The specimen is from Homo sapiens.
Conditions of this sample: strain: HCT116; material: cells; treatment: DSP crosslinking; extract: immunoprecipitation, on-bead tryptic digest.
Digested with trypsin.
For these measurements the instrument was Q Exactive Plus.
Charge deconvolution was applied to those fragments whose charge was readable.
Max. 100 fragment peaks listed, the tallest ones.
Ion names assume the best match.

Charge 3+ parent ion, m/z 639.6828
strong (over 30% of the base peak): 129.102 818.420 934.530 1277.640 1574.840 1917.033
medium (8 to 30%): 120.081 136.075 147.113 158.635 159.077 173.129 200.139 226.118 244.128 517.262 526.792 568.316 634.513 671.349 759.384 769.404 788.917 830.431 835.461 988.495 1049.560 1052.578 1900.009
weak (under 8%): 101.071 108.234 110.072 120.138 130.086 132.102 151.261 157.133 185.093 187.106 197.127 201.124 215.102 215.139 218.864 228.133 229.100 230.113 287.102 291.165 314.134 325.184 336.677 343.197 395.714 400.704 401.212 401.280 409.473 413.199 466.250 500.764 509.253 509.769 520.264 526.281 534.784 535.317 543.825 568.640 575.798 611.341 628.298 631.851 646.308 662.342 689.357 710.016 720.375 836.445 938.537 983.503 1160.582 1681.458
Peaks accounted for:
y1-H2O	129.10
y1-NH3	130.09
y1	147.11
a2	187.11
b2	215.10
int PSE	314.13
b3-H2O	325.18
b3	343.20
y4	535.32
y15+++	568.32
b7	769.40
y7	835.46
y8	934.53
b9	983.50
y9	1049.56
y14	1574.84
prec	1917.03
Likeliest peptide: VDKPSEIVDVGDKVW[Trp->Kynurenin]VK - 0.85
Molecular formula: C86H141N21O28
Cleavages seen: 8 of 16
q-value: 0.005
From protein: Zinc finger CCHC domain-containing protein 17 (ZCCHC17, Q9NP64)
Species: Homo sapiens
Residues whose order the peaks leave open: V1-D2, P4-I7, G11-K13, V14-V16